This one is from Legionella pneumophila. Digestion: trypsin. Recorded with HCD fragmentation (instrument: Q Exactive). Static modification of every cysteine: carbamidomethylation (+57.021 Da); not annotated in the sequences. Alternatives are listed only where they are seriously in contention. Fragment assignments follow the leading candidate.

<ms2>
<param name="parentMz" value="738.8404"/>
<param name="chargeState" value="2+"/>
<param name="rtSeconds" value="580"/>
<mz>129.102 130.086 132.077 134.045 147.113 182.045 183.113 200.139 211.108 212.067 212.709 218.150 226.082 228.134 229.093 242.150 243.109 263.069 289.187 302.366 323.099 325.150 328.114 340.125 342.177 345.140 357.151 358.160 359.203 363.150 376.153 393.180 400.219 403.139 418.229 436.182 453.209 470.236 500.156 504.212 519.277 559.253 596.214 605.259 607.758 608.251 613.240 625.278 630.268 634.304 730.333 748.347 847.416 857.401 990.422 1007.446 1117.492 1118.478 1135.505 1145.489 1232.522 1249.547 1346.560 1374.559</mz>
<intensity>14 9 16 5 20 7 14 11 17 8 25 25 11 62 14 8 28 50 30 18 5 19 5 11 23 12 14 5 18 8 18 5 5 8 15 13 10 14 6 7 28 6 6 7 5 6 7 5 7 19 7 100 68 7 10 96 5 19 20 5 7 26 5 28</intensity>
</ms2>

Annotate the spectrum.
- 147.113: y1 +K
- 218.150: y2 +A
- 289.187: y3 +A
- 418.229: y4 +E
- 519.277: y5 +T
- 634.304: y6 +D
- 748.347: y7 +N
- 847.416: y8 +V
- 1007.446: y9 +C
- 1135.505: y10 +Q
- 1249.547: y11 +N
- 625.278: y11++
- 228.134: b2 +IN
- 342.177: b3 +N
- 470.236: b4 +Q
- 630.268: b5 +C
- 129.102: y1-H2O
- 130.086: y1-NH3
- 400.219: y4-H2O
- 990.422: y9-NH3
- 1117.492: y10-H2O
- 1118.478: y10-NH3
- 559.253: y10-H2O++
- 1232.522: y11-NH3
- 1346.560: y12-NH3
- 211.108: b2-NH3
- 325.150: b3-NH3
- 453.209: b4-NH3
- 613.240: b5-NH3
- 200.139: a2
- 730.333: parent-NH3++
- 229.093: int. NN
- 243.109: int. NQ
- 357.151: int. NNQ
- 403.139: int. NQC

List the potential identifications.
INNQCVNDTEAAK (confident)

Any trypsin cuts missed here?
No.

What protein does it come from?
Sn-glycerol-3-phosphate ABC transporter ATP-binding protein UgpC (ugpC, A0A128ZK15), residues 62 to 74.

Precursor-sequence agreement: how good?
Calculated m/z: 738.8410; error: -0.8 ppm.